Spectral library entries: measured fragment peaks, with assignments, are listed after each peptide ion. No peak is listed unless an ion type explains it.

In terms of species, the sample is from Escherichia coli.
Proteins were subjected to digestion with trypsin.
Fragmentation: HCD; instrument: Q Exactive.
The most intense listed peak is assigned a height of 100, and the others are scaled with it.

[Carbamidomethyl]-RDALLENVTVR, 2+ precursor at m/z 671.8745
[102.055, 17] = imm. E
[112.087, 14] = imm. R-NH3
[158.092, 30] = y1-NH3
[175.119, 100] = y1
[329.153, 18] = b2
[358.209, 11] = y3-NH3
[513.278, 12] = b4
[588.346, 20] = y5
[626.357, 12] = b5
[717.388, 18] = y6
[755.407, 21] = b6
[830.474, 16] = y7
[869.445, 23] = b7
[943.560, 14] = y8
[1014.589, 25] = y9
[1129.613, 18] = y10
Reliability: high, 85%

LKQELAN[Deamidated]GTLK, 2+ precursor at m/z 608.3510
[84.045, 3] = imm. E-H2O
[84.081, 26] = imm. K-NH3
[86.097, 20] = imm. L/I
[101.071, 5] = imm. Q
[101.107, 2] = imm. K
[129.102, 100] = y1-H2O
[130.086, 6] = y1-NH3
[147.113, 10] = y1
[224.176, 2] = b2-H2O
[225.159, 2] = b2-NH3
[242.186, 12] = b2
[258.108, 3] = int QE
[260.196, 5] = y2
[274.103, 2] = int N[Deamidated]GT
[361.244, 2] = y3
[370.244, 7] = b3
[371.192, 3] = int QEL
[400.256, 3] = y4-H2O
[418.265, 13] = y4
[478.755, 5] = b9++
[515.281, 2] = y5-H2O
[533.293, 16] = y5
[543.298, 2] = y10-NH3++
[551.807, 8] = y10++
[586.321, 2] = y6-H2O
[604.329, 11] = y6
[717.414, 8] = y7
[828.440, 3] = y8-H2O
[846.456, 8] = y8
[939.480, 2] = b9-NH3
[956.506, 4] = b9
[957.490, 9] = y9-NH3
[974.513, 8] = y9
Reliability: very high, 99%

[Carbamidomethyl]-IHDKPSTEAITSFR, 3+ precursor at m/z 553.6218
[120.081, 38] = imm. F
[143.118, 100] = a1
[157.134, 8] = int AI-CO
[158.093, 8] = y1-NH3
[175.119, 34] = y1
[185.128, 5] = int AI
[231.097, 4] = int TE
[244.130, 4] = int DK
[253.093, 34] = int HD
[280.176, 6] = a2
[305.160, 8] = y2-NH3
[308.172, 12] = b2
[322.187, 4] = y2
[381.188, 7] = int HDK
[392.192, 5] = y3-NH3
[409.219, 16] = y3
[423.198, 15] = b3
[493.239, 4] = y4-NH3
[510.266, 64] = y4
[623.350, 30] = y5
[694.388, 41] = y6
[735.872, 6] = y13-H2O++
[736.361, 11] = y13-NH3++
[744.875, 9] = y13++
[823.428, 18] = y7
[924.477, 9] = y8
[1011.506, 11] = y9
[1108.560, 32] = y10
[1236.659, 7] = y11
Reliability: high, 85%